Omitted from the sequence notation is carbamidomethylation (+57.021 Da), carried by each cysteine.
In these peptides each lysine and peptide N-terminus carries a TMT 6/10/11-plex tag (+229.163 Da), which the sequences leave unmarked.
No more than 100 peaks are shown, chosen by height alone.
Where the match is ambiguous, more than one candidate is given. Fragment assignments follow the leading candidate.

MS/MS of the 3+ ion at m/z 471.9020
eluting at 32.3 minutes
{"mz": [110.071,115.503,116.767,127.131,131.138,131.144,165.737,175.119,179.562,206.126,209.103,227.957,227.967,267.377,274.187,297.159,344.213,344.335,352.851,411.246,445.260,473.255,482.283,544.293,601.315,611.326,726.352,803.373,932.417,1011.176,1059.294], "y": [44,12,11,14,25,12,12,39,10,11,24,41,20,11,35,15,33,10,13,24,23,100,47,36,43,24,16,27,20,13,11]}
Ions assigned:
immonium H	110.071
reporter	127.131
reporter	131.138
reporter	131.144
y1	175.119
y3^2	206.126
int AH	209.103
y2	274.187
y5-H2O^2	297.159
b1	344.213
y3	411.246
a2	445.260
y4	482.283
b3	544.293
b4	601.315
y5	611.326
y6	726.352
b6	803.373
b7	932.417
Best match: NEAGSDEAHVR [99%]
Formula: C54[13C]4H93N18[15N]O22 | Error: -0.4 ppm | From protein: Terribly reduced optic lobes, isoform BD (trol, A0ACD4DAU3) | Protein positions: 3240-3250 | Species: Drosophila melanogaster

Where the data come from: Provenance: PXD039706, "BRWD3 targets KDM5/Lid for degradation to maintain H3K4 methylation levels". The sample was prepared from Drosophila melanogaster. The study asks how the Cul4-DDB1 substrate receptor BRWD3 controls H3K4 methylation in Drosophila. Anti-HA immunoprecipitates from embryos expressing BRWD3-HA and from Oregon-R control embryos (three biological replicates each) were TMT-labelled, pooled and analysed together to find BRWD3 interactors. Sample conditions: material: embryos; time: 18-24 h after egg laying; extract: anti-HA immunoprecipitation; mixed conditions: BRWD3-HA IP and Oregon-R control IP, 3 replicates each. Digestion was done with trypsin. The peptide ions were fragmented by HCD; the mass spectrometer was Orbitrap Fusion.